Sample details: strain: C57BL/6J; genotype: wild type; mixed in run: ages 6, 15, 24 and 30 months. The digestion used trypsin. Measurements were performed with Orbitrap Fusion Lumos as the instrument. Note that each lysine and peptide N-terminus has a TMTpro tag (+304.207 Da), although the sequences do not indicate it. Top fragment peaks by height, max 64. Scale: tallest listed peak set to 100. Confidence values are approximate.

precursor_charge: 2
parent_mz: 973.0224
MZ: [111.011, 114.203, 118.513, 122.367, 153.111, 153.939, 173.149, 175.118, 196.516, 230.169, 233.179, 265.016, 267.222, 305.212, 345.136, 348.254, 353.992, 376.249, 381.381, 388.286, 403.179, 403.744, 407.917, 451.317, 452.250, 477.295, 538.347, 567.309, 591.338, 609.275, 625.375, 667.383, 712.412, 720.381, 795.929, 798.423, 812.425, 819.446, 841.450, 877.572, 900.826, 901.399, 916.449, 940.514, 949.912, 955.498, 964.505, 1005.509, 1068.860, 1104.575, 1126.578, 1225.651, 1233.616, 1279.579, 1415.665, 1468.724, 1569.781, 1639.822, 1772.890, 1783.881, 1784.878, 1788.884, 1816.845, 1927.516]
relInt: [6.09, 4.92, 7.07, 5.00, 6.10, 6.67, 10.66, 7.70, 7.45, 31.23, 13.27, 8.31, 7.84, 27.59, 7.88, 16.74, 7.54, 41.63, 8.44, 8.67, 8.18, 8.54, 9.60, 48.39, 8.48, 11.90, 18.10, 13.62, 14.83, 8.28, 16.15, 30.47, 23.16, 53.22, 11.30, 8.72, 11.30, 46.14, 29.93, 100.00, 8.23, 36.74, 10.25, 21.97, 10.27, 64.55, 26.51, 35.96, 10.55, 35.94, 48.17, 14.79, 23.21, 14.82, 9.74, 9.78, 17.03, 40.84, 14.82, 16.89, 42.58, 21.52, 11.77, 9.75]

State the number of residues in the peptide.
Residue count: 13.

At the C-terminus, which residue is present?
The residue is lysine (K).

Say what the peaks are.
305.212	whole tag
345.136	int. TNE
348.254	a1
376.249	b1
403.179	int. VESS
451.317	y1
477.295	b2
538.347	y2
591.338	b3
625.375	y3
712.412	y4
720.381	b4
819.446	b5
841.450	y5
940.514	y6
964.505	precursor-NH3++
1005.509	b7
1104.575	b8
1126.578	y8
1225.651	y9
1233.616	b9
1468.724	y11
1569.781	y12

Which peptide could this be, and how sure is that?
ATNEVGEVESSSK [firm, 99%]